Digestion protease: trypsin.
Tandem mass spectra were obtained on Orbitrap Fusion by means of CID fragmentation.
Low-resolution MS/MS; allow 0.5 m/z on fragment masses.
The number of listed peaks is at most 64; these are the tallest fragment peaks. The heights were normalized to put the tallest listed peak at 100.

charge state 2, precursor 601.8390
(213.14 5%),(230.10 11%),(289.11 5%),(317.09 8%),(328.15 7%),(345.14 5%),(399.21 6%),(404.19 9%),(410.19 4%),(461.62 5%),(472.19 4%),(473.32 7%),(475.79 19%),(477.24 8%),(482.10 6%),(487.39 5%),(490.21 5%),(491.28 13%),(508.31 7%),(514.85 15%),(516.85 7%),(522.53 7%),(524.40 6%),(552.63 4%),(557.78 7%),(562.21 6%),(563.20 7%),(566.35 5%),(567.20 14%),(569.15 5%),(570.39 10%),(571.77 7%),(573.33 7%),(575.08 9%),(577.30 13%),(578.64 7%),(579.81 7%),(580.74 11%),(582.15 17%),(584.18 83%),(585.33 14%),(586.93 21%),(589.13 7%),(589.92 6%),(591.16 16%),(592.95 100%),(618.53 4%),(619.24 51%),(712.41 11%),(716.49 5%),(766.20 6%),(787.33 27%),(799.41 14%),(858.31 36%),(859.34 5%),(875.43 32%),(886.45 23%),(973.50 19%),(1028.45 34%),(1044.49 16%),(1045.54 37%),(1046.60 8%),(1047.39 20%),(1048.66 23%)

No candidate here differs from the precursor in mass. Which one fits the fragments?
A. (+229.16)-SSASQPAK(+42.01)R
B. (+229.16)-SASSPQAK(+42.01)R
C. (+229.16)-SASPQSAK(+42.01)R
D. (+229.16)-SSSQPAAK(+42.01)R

D

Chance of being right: 99%
Peak annotations: 592.95 (precursor-H2O++) | 584.18 (y5) | 619.24 (b4) | 858.31 (b7) | 1028.45 (b8) | 787.33 (b6) | 886.45 (y8) | 514.85 (b8++) | 585.33 (y5 isotope) | 799.41 (y7) | 567.20 (y5-NH3) | 491.28 (b3) | 712.41 (y6) | 404.19 (b2) | 317.09 (b1) | 473.32 (b3-H2O) | 328.15 (y2-NH3) | 399.21 (y3-NH3) | 289.11 (a1) | 859.34 (b7 isotope) | 345.14 (y2)